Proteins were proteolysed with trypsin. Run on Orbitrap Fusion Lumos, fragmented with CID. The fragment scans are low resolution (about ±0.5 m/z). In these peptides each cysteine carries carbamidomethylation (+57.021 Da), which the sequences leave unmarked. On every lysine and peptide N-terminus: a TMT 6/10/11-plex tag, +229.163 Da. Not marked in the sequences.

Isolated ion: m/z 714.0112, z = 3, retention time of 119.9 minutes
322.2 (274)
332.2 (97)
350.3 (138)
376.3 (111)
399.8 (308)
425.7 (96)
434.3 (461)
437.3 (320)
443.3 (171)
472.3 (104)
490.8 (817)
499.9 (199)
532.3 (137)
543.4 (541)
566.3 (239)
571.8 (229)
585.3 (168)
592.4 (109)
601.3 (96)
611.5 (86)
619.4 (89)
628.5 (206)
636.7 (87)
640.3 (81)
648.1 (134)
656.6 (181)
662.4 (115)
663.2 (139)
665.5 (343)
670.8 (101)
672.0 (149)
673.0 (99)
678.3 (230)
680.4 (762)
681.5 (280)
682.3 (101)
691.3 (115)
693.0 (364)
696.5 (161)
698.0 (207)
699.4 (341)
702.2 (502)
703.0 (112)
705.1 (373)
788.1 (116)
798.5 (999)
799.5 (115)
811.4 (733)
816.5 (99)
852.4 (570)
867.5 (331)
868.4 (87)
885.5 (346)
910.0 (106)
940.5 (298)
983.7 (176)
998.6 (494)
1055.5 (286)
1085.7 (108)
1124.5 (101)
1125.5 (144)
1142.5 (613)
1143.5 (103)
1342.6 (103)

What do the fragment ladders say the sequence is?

Precursor: m/z 714.0112; charge: 3+; neutral mass: 2139.012 Da.

y series read C-terminus first; origin at water plus a proton (19.018):
y2 322.2: +303.2 = maybe F + R, or M(+15.99) + R; order not shown
y3 437.3: +115.1 = D
y4 566.3: +129.0 = E
y5 680.4: +114.1 = N
y6 811.4: +131.0 = M
y7 940.5: +129.1 = E
y8 1055.5: +115.0 = D
y9 1142.5: +87.0 = S
y11 1342.6: +200.1 = maybe A + E, or L/I + S, or T + V; order not shown
MH+ - last y ion: 797.4 = a gap, left open

For the b series, read from the N-terminus and start from a proton (1.007):
b2 472.3: +471.3 = maybe E + L/I, or N + Q, after taking off the terminal +229.16; order not shown
b3 585.3: +113.0 = L/I
b4 699.4: +114.1 = N
b5 798.5: +99.1 = V
b6 885.5: +87.0 = S
b7 998.6: +113.1 = L/I
b8 1085.7: +87.1 = S

Sequence with mass gaps: [471.3]LNVSLSDEMNED[303.2]. I and L are not distinguished.

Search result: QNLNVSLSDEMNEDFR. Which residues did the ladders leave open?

(tmt)-QN weighs 471.264, for the gap of 471.3.
FR weighs 303.170, for the gap of 303.2.
The whole peptide comes to 2139.011 Da, against 2139.012 measured.

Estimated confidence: 0.99
Peak identities: y(2) +FR at 322.2 | y(3) +D at 437.3 | y(4) +E at 566.3 | y(5) +N at 680.4 | y(6) +M at 811.4 | y(7) +E at 940.5 | y(8) +D at 1055.5 | y(9) +S at 1142.5 | y(9)++ at 571.8 | y(10)++ +L at 628.5 | y(11) +S at 1342.6 | y(11)++ at 672.0 | b(2) +QN at 472.3 | b(3) +L at 585.3 | b(4) +N at 699.4 | b(5) +V at 798.5 | b(5)++ at 399.8 | b(6) +S at 885.5 | b(7) +L at 998.6 | b(8) +S at 1085.7 | b(8)++ at 543.4 | b(10)++ +DE at 665.5 | b(12)++ +MN at 788.1 | b(13)++ +E at 852.4 | b(14)++ +D at 910.0 | b(15)++ +F at 983.7 | y(9)-H2O at 1124.5 | y(9)-NH3 at 1125.5 | y(10)-H2O++ at 619.4 | b(6)-H2O at 867.5 | b(10)-H2O++ at 656.6 | y(5) M+1 at 681.5 | b(5) M+1 at 799.5 | b(6)-H2O M+1 at 868.4 | y(9) M+1 at 1143.5